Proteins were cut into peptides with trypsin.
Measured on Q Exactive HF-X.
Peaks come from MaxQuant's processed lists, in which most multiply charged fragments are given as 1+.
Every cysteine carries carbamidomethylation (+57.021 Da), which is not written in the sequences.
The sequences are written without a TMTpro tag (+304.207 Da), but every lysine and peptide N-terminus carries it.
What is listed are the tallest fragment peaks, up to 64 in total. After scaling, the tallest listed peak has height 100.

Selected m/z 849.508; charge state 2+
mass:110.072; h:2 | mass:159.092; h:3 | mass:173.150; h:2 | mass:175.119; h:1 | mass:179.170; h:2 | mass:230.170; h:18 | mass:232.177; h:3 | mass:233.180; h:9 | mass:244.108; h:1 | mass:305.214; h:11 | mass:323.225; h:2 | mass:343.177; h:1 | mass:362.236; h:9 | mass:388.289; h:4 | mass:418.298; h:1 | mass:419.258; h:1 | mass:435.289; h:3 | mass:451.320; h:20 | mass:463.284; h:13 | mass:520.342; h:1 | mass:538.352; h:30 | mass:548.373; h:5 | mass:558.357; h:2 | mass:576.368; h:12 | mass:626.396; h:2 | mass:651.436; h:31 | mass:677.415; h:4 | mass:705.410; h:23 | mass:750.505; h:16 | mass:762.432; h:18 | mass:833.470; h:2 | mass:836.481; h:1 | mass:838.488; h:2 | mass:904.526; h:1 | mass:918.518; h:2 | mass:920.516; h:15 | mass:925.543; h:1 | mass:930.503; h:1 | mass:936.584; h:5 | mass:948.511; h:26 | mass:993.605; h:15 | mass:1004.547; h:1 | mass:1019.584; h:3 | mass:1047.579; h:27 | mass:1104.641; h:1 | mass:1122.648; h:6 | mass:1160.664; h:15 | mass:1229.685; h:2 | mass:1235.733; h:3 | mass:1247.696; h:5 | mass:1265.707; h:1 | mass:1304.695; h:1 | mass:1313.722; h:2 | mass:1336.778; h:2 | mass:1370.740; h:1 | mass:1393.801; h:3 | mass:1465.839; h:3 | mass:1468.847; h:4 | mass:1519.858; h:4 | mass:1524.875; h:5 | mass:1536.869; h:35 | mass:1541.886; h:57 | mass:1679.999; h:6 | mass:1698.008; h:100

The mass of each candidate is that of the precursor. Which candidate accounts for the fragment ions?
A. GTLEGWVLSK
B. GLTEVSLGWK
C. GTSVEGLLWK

Select A (GTLEGWVLSK).

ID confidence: 99%
Interpreted peaks: 451.320 y1, 538.352 y2, 651.436 y3, 750.505 y4, 936.584 y5, 993.605 y6, 1122.648 y7, 1235.733 y8, 1336.778 y9, 362.236 b1, 463.284 b2, 576.368 b3, 705.410 b4, 762.432 b5, 948.511 b6, 1047.579 b7, 1160.664 b8, 1247.696 b9, 520.342 y2-H2O, 1104.641 y7-H2O, 558.357 b3-H2O, 930.503 b6-H2O, 1229.685 b9-H2O, 435.289 a2, 548.373 a3, 677.415 a4, 920.516 a6, 1019.584 a7, 1698.008 precursor, 244.108 internal GW, 343.177 internal GWV, 159.092 W immonium, 305.214 intact tag